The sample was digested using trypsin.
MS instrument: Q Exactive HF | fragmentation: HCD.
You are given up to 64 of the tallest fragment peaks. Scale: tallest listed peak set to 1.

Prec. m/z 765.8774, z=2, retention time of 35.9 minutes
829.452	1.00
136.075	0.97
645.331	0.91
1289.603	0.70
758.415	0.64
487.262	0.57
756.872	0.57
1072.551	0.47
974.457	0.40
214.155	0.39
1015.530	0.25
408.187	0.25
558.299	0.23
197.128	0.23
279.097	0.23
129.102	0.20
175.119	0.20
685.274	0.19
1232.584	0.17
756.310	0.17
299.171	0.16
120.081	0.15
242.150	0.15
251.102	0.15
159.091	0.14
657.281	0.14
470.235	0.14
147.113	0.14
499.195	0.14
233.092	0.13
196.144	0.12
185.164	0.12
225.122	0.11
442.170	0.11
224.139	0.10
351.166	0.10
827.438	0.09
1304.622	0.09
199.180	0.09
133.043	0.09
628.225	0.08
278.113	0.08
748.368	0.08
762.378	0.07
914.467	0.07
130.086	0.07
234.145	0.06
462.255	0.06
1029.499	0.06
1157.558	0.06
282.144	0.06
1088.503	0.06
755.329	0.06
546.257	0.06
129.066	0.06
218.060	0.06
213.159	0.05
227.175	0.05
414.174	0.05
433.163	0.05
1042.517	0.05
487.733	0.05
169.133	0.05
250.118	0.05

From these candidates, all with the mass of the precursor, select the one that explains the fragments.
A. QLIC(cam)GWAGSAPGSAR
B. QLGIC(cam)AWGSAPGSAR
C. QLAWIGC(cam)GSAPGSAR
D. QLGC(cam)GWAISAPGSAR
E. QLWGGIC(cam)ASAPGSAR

D.

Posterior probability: 99%
What each peak is: 133.04 (Imm-C(cam)); 159.09 (Imm-W); 175.12 (y1); 214.16 (a2); 218.06 (int GC(cam)); 224.14 (b2-H2O); 225.12 (b2-NH3); 242.15 (b2); 282.14 (b3-NH3); 299.17 (b3); 442.17 (b4-NH3); 470.24 (y5-NH3); 487.26 (y5); 499.20 (b5-NH3); 558.30 (y6); 645.33 (y7); 685.27 (b6-NH3); 755.33 (b7-H2O); 756.31 (b7-NH3); 756.87 (p-H2O++); 758.42 (y8); 829.45 (y9); 1015.53 (y10); 1072.55 (y11); 1232.58 (y12); 1289.60 (y13)